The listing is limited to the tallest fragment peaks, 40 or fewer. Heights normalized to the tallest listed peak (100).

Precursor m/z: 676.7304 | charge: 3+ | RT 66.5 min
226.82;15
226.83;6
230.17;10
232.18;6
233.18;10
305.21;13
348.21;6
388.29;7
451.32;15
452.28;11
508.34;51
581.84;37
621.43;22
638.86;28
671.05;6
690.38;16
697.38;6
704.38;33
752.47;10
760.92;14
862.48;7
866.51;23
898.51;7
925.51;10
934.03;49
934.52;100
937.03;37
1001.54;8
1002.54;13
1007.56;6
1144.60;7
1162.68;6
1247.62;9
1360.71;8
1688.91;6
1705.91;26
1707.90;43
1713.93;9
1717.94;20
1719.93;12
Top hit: (+304.21)-FK(+304.21)YDNMIGK(+304.21)
Reliability: 0.99
Molecular formula: C75[13C]21H153N15[15N]6O23S; Species: Bdellovibrio bacteriovorus; Order not shown by the fragments: Y3-D4
Fragment assignments: 451.32 y1, 508.34 y2, 621.43 y3, 752.47 y4, 866.51 y5, 1144.60 y7, 452.28 b1, 1162.68 b4, 581.84 b4²⁺, 638.86 b5²⁺, 704.38 b6²⁺, 760.92 b7²⁺, 671.05 precursor-NH3³⁺, 305.21 cleaved tag

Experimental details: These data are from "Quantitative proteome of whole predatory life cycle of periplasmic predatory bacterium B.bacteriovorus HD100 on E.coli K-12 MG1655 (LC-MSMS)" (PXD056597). Source species: Bdellovibrio bacteriovorus HD100. The study measures the proteome of the predatory bacterium Bdellovibrio bacteriovorus HD100 across its whole predatory life cycle on Escherichia coli K-12 MG1655 prey, sampling from 15 min to 7 h after mixing, plus attack-phase predator and prey-only controls. Each biological replicate (five in total) was TMTpro 18-plex labelled with a pooled reference, then fractionated at high pH before LC-MS/MS. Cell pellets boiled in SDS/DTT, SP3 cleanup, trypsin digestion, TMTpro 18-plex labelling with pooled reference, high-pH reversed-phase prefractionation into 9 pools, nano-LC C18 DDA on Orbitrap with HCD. Protease used: trypsin. Acquisition instrument: Orbitrap Fusion Lumos.